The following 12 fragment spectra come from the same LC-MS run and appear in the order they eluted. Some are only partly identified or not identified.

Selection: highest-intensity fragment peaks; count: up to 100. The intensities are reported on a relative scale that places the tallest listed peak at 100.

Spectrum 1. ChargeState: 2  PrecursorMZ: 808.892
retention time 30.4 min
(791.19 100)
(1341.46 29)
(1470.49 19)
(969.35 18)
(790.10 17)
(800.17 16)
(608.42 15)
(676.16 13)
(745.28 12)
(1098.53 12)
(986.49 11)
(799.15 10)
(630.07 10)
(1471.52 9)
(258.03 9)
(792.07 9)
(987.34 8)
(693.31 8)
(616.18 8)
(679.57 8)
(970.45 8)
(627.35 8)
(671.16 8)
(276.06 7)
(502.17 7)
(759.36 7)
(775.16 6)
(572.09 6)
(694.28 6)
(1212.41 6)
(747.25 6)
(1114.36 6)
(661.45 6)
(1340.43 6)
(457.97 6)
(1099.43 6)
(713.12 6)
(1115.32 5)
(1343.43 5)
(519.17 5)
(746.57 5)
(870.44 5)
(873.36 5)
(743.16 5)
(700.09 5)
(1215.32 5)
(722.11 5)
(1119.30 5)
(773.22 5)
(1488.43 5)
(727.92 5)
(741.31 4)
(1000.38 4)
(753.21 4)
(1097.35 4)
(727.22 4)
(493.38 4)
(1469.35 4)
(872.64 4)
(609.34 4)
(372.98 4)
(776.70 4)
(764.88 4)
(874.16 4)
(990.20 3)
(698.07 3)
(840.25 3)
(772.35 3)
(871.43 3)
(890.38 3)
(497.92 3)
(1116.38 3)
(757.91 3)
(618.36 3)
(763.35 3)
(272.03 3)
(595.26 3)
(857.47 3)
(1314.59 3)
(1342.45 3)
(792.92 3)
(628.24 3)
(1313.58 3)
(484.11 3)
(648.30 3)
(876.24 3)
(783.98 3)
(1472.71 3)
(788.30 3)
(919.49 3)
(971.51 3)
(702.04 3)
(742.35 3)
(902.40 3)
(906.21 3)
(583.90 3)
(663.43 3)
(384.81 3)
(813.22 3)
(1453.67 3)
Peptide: VRELENEVENEQ(deam)K
Assignment confidence: 98%
Other contenders: -
Modifications: deamidation on Q12
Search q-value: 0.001
Order taken from the database: V1-L4
Fragment ions:
b11	1341.46
b12	1470.49
b8	969.35
b9	1098.53
y5-H2O	630.07
b12 13C	1471.52
y2-H2O	258.03
b8 13C	970.45
b5	627.35
y2	276.06
y4-NH3	502.17
b10	1212.41
y6	747.25
b9 13C	1099.43
y11-H2O	1343.43
y4	519.17
b7	870.44
y9	1119.30
b6	741.31
b7 13C	871.43
b11 13C	1342.45
b5 13C	628.24
y5	648.30
y7	876.24
b6 13C	742.35

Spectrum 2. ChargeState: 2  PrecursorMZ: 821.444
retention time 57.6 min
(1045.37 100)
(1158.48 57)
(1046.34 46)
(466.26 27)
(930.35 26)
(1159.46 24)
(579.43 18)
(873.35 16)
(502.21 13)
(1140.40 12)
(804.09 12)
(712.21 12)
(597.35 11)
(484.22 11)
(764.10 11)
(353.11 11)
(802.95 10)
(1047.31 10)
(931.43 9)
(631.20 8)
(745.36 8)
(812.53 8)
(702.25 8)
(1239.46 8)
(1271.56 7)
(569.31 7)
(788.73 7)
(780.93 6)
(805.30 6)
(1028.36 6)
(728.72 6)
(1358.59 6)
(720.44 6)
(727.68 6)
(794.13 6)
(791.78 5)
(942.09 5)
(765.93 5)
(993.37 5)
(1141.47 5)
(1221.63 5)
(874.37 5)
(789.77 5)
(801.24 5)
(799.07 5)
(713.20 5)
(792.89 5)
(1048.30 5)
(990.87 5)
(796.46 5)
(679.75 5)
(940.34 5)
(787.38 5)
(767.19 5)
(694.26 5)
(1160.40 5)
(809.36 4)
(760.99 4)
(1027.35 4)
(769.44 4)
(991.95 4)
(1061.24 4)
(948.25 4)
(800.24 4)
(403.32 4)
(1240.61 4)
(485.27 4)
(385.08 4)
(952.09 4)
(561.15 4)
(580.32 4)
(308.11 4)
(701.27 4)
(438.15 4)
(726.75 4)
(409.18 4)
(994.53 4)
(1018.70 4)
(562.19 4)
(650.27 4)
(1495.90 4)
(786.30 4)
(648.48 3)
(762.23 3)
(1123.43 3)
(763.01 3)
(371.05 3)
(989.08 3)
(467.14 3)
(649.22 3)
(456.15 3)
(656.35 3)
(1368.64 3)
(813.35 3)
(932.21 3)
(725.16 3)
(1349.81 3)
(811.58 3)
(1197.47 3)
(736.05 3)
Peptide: LGISILN(deam)GGNAEVQQK
Assignment confidence: 99%
Other contenders: -
Modifications: deamidation on N7
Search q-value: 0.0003
Order taken from the database: L1-I3, G9-N10, Q14-K16
Fragment ions:
y10	1045.37
y11	1158.48
y10 13C	1046.34
b5-H2O	466.26
y9	930.35
y11 13C	1159.46
y8	873.35
y4	502.21
b12	1140.40
b7	712.21
b6	597.35
b5	484.22
b4-H2O	353.11
y9 13C	931.43
y5	631.20
y6	702.25
b13	1239.46
y12	1271.56
a6	569.31
y10-NH3	1028.36
y13	1358.59
b11-H2O	993.37
b13-H2O	1221.63
y8 13C	874.37
b7 13C	713.20
b10	940.34
b7-H2O	694.26
b9-NH3	809.36
y10-H2O	1027.35
b8	769.44
b13 13C	1240.61
b5 13C	485.27
y3-H2O	385.08
b12-NH3	1123.43
b4	371.05
b5-H2O 13C	467.14
a5	456.15

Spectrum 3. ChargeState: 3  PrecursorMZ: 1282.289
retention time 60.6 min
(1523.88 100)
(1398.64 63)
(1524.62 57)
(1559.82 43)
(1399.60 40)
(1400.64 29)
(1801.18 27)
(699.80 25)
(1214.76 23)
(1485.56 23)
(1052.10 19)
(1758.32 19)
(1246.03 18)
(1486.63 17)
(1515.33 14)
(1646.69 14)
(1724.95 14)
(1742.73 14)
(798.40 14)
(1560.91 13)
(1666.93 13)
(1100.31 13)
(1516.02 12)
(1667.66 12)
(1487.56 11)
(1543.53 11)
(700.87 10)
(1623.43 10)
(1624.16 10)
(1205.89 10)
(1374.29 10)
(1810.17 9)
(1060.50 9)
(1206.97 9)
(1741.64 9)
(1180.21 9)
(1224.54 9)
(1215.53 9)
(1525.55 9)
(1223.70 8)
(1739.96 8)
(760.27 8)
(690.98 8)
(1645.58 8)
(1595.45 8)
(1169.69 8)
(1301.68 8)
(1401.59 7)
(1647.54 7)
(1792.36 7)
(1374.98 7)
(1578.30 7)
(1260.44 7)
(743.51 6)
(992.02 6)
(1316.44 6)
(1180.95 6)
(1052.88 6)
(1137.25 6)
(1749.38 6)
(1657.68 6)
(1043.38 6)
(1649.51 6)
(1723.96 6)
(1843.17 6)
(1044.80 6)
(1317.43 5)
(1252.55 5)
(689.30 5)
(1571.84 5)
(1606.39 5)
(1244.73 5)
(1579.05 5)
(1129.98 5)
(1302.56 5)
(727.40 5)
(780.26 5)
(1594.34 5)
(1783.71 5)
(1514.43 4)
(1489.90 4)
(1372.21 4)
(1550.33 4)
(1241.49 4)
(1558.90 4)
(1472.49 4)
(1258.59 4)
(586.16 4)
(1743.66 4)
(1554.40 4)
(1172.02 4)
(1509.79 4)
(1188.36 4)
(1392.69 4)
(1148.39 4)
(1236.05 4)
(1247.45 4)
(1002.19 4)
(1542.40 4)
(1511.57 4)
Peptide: LLAVDSGAAPSDDKGSSAVTNELC(cam)SPPGSSNVAGTSLSPK via the M+1 peak
Assignment confidence: 45%
Other contenders: LLAVDSGAAPSDDKGSSAVTNELC(cam)SPPGSSN(deam)VAGTSLSPK (confidence 25%); LLAVDSGAAPSDDKGSSAVTN(deam)ELC(cam)SPPGSSNVAGTSLSPK (confidence 10%)
Fragment ions (first sequence):
y31++	1523.88
y15	1398.64
y15 13C	1399.60
b38++	1801.18
y15++ or b15++	699.80
b25-H2O++	1214.76
y16	1485.56
y21++	1052.10
y16 13C	1486.63
b9	798.40
y35++	1666.93
b23++	1100.31
y34++	1623.43
y28++	1374.29
y11	1060.50
b19 or y18-NH3	1741.64
b24++	1180.21
y25++	1224.54
b25++	1223.70
y8	760.27
y17	1645.58
y14	1301.68
b33++	1578.30
y23++	1137.25
y26++	1252.55
y7	689.30
b17	1571.84
y14 13C	1302.56
b8	727.40
b29++	1392.69

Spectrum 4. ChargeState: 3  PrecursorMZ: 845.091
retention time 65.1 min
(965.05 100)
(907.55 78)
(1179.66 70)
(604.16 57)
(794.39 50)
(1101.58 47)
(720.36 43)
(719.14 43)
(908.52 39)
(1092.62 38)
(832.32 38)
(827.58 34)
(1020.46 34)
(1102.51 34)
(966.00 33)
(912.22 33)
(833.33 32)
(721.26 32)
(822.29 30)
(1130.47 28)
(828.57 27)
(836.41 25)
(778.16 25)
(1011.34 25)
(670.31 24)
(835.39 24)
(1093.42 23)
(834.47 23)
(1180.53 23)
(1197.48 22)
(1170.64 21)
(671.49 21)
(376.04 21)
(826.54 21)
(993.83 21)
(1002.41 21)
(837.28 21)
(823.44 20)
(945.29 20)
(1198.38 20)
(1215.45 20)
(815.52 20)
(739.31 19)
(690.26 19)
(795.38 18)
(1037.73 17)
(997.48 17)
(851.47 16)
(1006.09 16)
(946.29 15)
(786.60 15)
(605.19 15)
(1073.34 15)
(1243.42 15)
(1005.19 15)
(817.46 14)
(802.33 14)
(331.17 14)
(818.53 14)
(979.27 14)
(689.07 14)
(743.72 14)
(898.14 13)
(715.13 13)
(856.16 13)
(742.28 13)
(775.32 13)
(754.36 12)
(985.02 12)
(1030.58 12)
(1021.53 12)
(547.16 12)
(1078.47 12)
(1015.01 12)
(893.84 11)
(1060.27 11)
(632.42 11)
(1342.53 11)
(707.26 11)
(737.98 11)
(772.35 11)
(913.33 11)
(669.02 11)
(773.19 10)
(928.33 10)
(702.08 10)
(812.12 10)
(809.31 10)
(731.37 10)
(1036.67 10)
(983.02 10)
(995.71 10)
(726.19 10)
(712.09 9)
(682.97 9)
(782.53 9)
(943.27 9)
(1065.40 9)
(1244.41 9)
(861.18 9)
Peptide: AEQGSGPVSGEKDVVFLIDGSEGVR via the M+1 peak
Assignment confidence: 90%
Other contenders: -
Modifications: none
Order taken from the database: A1-S5, G6-V8, S9-V15, S21-E22, G23-V24
Fragment ions:
b19++	965.05
b18++	907.55
b24++	1179.66
y6	604.16
b16++	794.39
b22++	1101.58
y7	719.14
y10	1092.62
y8	832.32
y9	945.29
y9 13C	946.29
y6 13C	605.19
y3	331.17
y20++	1030.58
y5	547.16
b8	726.19

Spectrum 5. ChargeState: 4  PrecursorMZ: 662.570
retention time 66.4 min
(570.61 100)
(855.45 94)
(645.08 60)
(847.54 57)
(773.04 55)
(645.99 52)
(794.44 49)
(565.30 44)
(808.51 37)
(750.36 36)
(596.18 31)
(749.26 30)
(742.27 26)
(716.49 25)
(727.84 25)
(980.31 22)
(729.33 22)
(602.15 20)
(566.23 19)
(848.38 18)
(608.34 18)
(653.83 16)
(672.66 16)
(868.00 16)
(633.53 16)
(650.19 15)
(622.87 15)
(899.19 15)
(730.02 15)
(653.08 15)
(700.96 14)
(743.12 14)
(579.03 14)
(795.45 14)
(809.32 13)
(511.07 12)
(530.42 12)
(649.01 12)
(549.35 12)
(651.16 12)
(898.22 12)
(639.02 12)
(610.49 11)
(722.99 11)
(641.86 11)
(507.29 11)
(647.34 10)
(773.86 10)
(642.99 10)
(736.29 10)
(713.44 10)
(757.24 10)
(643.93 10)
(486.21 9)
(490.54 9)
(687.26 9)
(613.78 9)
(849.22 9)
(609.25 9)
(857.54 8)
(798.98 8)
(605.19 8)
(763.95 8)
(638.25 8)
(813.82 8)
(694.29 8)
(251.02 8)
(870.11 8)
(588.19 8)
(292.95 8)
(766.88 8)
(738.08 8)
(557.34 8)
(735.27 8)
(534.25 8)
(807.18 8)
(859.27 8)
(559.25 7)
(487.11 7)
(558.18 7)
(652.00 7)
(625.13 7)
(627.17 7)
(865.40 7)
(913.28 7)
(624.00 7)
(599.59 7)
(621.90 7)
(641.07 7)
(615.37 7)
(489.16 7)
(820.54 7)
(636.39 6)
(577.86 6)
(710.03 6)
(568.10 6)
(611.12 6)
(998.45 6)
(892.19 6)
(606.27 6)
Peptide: STEECLSYFGVSETTGLTPDQVKR
Assignment confidence: 99%
Other contenders: -
Modifications: none
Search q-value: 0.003
Order taken from the database: S1-S7, G10-S12, E13-T18, D20-R24
Fragment ions:
y5	645.08
y15++	794.44
b7	750.36
y6	742.27
y12++	672.66
y16++	868.00
y6 13C	743.12
b8	913.28

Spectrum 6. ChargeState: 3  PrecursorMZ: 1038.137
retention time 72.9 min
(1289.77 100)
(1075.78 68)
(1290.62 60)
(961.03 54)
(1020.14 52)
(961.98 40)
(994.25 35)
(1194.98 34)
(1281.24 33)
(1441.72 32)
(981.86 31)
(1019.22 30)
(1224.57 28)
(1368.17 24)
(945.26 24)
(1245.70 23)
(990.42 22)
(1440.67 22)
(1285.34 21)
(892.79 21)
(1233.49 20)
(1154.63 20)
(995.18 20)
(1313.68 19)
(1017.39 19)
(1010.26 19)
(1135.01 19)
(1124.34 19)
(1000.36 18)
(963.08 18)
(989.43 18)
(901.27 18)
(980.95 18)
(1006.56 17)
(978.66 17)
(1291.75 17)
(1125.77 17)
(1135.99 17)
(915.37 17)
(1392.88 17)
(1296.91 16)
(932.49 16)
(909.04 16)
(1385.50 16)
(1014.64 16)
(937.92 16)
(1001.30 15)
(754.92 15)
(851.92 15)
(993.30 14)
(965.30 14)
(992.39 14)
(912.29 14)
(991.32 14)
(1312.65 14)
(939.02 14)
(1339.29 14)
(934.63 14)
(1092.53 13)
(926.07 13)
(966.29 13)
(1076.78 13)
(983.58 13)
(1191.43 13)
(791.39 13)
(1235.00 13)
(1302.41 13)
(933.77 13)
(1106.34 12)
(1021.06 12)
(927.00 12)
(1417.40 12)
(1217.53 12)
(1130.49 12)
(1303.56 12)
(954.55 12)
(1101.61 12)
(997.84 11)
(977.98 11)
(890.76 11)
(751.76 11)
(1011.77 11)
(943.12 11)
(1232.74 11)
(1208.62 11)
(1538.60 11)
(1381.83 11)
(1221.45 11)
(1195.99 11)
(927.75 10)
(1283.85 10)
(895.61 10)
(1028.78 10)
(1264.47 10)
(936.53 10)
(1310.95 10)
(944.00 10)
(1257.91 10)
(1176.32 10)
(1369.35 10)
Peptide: ETFGVNNTVYGIDAMN(deam)PSSRDDFTEFGK
Assignment confidence: 50%
Other contenders: ETFGVNNTVYGIDAMNPSSRDDFTEFGK via the M+1 peak (confidence 30%); ETFGVN(deam)NTVYGIDAMNPSSRDDFTEFGK (confidence 5%)
Fragment ions (first sequence):
y19++	1075.78
y18++	994.25
y26++	1441.72
y25++	1368.17
y20++ or b10	1125.77
y12	1385.50
y15++	851.92
b25++	1381.83
y21++	1176.32

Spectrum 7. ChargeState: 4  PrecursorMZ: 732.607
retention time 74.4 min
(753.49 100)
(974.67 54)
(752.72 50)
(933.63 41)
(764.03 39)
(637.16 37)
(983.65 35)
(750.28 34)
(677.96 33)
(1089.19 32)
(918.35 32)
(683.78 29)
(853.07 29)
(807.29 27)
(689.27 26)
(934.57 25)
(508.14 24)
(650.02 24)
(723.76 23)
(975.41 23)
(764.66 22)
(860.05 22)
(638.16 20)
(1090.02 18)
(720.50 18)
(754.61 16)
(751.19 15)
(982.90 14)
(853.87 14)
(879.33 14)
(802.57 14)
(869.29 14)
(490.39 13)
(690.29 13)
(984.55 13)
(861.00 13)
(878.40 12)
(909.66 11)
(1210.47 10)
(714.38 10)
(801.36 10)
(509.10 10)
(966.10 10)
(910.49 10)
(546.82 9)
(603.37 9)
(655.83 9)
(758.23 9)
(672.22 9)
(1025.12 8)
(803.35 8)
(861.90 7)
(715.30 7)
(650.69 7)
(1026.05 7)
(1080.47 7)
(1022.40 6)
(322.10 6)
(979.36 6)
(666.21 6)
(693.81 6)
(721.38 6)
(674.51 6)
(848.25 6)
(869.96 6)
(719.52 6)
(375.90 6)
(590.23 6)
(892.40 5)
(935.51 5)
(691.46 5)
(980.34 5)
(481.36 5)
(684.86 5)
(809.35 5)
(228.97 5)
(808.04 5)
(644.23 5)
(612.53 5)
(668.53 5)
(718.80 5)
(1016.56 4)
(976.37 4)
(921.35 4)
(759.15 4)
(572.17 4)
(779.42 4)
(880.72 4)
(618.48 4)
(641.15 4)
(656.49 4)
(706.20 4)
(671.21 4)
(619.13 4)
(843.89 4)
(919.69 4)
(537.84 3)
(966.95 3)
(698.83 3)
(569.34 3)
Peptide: HPN(deam)GTQETILLNHTFNETQ(deam)IEWFR
Assignment confidence: 35%
Other contenders: HPN(deam)GTQETILLNHTFN(deam)ETQIEWFR (confidence 25%); HPN(deam)GTQETILLNHTFNETQIEWFR via the M+1 peak (confidence 15%); HPNGTQ(deam)ETILLNHTFNETQ(deam)IEWFR (confidence 5%)
Fragment ions (first sequence):
y4	637.16
y5	750.28
b19++	1089.19
y14++	918.35
b18+++	683.78
b15++ or y13-H2O++	853.07
y3 or b5	508.14
y15++	975.41
b20+++ or y18+++	764.66
y21+++	860.05
y4 13C	638.16
y5 13C	751.19
y6	879.33
y19++ or b21++	1210.47
b10++	546.82
b11++	603.37
b18++	1025.12
b9	979.36
b8-H2O	848.25
b14++	779.42

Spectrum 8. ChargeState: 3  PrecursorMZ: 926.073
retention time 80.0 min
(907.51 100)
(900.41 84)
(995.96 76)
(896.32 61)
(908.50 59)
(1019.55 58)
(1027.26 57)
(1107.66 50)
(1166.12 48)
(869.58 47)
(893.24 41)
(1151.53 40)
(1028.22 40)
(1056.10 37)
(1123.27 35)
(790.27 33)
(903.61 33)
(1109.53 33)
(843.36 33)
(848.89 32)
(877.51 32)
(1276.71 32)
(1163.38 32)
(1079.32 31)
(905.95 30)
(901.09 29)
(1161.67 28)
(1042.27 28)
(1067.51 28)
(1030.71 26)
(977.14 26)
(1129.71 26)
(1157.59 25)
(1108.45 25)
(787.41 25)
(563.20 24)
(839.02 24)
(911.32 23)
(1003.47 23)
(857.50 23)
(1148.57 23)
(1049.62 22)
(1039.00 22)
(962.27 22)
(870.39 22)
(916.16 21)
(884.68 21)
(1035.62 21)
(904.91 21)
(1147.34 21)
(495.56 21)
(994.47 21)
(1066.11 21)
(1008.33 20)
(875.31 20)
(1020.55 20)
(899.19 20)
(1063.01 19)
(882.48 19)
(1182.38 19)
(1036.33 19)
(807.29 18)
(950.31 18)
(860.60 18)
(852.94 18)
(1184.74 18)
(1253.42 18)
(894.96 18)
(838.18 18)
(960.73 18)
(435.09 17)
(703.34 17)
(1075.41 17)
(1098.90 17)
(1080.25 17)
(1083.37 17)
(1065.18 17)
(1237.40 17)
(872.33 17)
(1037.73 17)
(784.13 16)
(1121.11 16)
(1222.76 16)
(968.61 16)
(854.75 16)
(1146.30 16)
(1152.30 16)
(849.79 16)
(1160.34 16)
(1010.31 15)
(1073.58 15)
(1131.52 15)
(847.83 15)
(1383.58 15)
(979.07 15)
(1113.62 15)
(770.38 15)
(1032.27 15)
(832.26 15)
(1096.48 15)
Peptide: EAQNTCAMLTTFNEVDMSNIQEMR
Assignment confidence: 99%
Other contenders: -
Modifications: none
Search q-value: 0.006
Order taken from the database: E1-L9, T11-V15, N19-I20, E22-R24
Fragment ions:
b20++	1107.66
y9	1123.27
y6	790.27
y7	877.51
y4	563.20
y14++	857.50
b9	962.27
b16++	884.68
b11-NH3	1147.34
y8	1008.33
b17++	950.31
y3	435.09

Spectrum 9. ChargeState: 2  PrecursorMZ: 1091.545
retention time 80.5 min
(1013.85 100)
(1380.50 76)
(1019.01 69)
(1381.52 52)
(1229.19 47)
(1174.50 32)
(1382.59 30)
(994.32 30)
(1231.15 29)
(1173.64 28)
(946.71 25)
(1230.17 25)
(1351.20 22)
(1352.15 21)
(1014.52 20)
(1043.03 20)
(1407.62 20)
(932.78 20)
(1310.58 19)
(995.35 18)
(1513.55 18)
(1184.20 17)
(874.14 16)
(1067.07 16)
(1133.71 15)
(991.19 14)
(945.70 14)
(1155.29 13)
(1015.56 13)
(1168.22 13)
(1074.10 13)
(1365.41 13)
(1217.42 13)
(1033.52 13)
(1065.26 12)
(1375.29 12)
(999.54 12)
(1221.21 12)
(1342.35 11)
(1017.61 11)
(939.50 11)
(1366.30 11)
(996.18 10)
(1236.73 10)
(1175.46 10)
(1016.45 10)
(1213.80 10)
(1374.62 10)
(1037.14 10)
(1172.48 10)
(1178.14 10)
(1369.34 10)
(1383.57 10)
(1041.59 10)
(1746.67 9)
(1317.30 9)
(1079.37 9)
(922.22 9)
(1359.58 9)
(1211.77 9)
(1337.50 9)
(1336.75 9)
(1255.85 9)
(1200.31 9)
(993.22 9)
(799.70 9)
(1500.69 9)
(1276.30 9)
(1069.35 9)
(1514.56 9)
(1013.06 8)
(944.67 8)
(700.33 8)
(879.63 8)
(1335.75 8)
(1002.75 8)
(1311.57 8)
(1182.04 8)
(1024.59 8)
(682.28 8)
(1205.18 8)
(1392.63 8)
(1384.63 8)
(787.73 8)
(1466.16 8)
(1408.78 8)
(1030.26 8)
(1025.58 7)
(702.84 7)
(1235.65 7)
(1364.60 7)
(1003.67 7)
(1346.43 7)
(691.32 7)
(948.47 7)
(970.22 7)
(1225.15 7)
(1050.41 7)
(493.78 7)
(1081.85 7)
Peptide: unknown

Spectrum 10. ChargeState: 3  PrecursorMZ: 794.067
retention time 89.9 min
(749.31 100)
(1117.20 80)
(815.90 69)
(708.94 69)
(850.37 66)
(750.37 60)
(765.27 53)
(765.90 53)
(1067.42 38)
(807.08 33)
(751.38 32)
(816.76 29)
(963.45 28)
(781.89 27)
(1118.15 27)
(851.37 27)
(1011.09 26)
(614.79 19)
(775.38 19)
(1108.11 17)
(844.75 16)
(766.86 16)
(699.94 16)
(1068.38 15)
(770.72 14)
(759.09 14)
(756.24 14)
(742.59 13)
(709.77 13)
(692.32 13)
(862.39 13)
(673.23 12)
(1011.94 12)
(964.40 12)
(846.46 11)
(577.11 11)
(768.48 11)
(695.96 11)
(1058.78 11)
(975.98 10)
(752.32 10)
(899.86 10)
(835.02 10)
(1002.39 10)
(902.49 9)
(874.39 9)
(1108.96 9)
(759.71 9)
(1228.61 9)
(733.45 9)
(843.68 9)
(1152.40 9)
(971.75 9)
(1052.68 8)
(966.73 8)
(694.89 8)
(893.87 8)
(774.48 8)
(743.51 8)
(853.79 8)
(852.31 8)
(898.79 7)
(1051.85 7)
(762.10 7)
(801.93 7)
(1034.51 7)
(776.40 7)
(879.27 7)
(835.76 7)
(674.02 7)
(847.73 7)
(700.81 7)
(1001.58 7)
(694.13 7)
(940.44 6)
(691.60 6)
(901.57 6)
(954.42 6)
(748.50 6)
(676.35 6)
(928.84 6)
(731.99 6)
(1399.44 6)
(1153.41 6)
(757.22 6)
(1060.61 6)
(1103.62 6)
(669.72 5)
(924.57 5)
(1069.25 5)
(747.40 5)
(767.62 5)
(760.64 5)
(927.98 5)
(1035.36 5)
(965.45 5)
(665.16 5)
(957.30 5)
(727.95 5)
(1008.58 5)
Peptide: EFN(deam)GQHFILEEAITGDFALVK via the M+1 peak
Assignment confidence: 85%
Other contenders: EFNGQ(deam)HFILEEAITGDFALVK via the M+1 peak (confidence 5%)
Modifications: deamidation on N3
Order taken from the database: E1-F7, I8-E11, D16-A18
Fragment ions (first sequence):
y7	749.31
b20++	1117.20
b14++	815.90
b12++	708.94
y8	850.37
y7 13C	750.37
b13++	765.27
b19++	1067.42
b14-H2O++	807.08
y9	963.45
y8 13C	851.37
b18++	1011.09
b20-H2O++	1108.11
b12-H2O++	699.94
y6	692.32
b11++	673.23
y9 13C	964.40
b5 or y5	577.11
y14++	759.71
y10	1034.51
y10 13C	1035.36

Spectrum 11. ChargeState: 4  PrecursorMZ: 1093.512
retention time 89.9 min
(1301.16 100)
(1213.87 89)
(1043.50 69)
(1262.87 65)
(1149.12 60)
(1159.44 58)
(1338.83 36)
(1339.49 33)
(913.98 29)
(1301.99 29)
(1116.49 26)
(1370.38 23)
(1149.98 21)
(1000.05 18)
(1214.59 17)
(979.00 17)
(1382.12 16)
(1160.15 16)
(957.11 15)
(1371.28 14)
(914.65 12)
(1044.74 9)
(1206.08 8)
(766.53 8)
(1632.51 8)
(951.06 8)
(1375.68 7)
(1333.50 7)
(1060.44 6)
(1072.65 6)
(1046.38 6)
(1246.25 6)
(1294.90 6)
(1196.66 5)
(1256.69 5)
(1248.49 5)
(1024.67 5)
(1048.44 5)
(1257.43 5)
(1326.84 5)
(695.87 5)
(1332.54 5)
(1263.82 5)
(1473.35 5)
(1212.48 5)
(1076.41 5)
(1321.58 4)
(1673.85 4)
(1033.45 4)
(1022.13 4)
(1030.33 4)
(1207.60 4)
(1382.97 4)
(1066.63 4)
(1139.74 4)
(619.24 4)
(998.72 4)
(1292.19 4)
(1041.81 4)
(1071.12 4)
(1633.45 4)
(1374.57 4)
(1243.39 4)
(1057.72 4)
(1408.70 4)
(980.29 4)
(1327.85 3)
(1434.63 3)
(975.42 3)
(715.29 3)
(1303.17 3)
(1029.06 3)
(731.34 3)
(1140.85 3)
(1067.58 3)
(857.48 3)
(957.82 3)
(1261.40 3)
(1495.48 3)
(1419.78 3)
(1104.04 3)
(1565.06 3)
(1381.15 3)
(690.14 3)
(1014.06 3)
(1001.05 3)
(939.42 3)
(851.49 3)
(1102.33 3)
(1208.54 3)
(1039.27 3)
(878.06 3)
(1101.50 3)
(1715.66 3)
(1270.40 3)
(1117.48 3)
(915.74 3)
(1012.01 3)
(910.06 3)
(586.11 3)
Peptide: LN(deam)EIDFYEAFMEEPMTIPDKPNSEEEIVSFVEEHRR
Assignment confidence: 55%
Other contenders: LNEIDFYEAFMEEPMTIPDKPNSEEEIVSFVEEHRR via the M+1 peak (confidence 35%)
Fragment ions (first sequence):
y32+++	1301.16
y30+++	1213.87
y26+++ or y17++	1043.50
y31+++	1262.87
y19++	1149.12
y29+++	1159.44
y33+++	1338.83
y23+++	913.98
y28+++	1116.49
y23++	1370.38
y25+++	1000.05
y16++	979.00
y34+++	1382.12
y24+++	957.11
y20++	1206.08
y28++	1673.85
b11	1374.57
b6-H2O	715.29

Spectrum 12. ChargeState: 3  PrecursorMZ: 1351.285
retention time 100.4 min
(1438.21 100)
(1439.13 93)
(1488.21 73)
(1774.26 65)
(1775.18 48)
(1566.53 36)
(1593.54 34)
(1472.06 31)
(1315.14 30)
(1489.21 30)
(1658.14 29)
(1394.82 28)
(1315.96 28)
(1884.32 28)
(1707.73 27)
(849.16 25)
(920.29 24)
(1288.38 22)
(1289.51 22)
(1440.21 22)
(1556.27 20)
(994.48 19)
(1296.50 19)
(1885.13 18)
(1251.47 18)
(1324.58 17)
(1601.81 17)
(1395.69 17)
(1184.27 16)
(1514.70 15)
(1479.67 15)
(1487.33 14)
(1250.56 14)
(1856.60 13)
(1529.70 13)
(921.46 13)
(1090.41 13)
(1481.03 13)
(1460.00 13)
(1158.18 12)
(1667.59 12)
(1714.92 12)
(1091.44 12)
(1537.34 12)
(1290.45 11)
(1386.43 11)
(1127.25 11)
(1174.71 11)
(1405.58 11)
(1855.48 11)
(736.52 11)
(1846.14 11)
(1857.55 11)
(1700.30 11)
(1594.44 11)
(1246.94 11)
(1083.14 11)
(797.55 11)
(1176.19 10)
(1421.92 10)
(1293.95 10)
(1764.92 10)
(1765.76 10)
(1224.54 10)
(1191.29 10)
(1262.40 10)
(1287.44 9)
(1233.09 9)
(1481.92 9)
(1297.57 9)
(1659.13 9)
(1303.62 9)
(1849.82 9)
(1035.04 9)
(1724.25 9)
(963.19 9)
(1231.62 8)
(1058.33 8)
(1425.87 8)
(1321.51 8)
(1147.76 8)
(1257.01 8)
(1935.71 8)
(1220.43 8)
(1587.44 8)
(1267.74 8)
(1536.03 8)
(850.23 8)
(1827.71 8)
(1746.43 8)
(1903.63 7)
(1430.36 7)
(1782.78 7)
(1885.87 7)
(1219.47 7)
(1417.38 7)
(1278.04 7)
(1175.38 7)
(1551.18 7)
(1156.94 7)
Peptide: GILGYTEDQVVSC(cam)DFNSN(deam)SHSSTFDAGAGIALNDNFVK via the M+1 peak
Assignment confidence: 80%
Other contenders: GILGYTEDQ(deam)VVSC(cam)DFNSNSHSSTFDAGAGIALNDNFVK via the M+1 peak (confidence 10%)
Fragment ions (first sequence):
y27++	1438.21
y28++	1488.21
y33++	1774.26
b30++	1566.53
b28-H2O++	1472.06
y25++	1315.14
b32++	1658.14
y26++	1394.82
y35++	1884.32
b8 or y7	849.16
y8	920.29
y30++ or b31++	1601.81
y23++	1184.27
b23++	1250.56
y8 13C	921.46
y10	1090.41
b28++	1481.03
b15-NH3	1667.59
b14 or y29++	1537.34
y22++	1127.25
b12	1262.40
b10-H2O	1058.33
b36++	1903.63
b17	1885.87
b26++	1417.38
b11	1175.38
b21++	1156.94

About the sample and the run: Peptides were generated by digestion with trypsin. Fragmented using CID. Expect fragment mass errors of up to 0.5 m/z.